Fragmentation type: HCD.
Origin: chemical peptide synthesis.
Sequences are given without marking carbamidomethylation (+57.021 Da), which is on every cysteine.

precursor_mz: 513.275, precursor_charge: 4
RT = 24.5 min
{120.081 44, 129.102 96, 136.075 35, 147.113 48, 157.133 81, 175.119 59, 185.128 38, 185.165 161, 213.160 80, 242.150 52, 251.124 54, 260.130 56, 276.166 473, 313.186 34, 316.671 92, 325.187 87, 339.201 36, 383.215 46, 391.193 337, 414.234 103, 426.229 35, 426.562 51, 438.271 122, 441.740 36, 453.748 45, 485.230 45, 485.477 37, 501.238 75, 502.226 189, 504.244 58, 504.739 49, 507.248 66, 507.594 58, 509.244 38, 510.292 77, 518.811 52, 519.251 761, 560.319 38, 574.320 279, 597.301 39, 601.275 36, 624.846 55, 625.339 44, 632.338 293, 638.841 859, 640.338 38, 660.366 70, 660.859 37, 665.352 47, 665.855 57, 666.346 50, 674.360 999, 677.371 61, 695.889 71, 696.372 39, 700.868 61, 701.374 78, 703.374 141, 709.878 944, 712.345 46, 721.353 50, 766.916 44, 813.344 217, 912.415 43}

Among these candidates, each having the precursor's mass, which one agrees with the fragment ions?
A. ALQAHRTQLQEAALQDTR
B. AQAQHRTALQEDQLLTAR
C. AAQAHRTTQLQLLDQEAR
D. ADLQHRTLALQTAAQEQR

ALQAHRTQLQEAALQDTR, candidate A. Match counts for b and y ions: 18 for A, 1 for B, 2 for C and 3 for D.

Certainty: firm
Labelled peaks: 175.119 y1; 276.166 y2; 391.193 y3; 519.251 y4; 260.130 y4++; 632.338 y5; 316.671 y5++; 703.374 y6; 185.128 b2; 313.186 b3; 453.748 b8++; 510.292 b9++; 574.320 b10++; 383.215 b10+++; 638.841 b11++; 426.229 b11+++; 674.360 b12++; 709.878 b13++; 501.238 y4-H2O; 502.226 y4-NH3; 251.124 y4-H2O++; 507.248 y9-H2O++; 665.352 b12-H2O++; 700.868 b13-H2O++; 157.133 a2; 242.150 internal LQ; 426.562 b11+++ 13C; 665.855 b12-H2O++ 13C; 701.374 b13-H2O++ 13C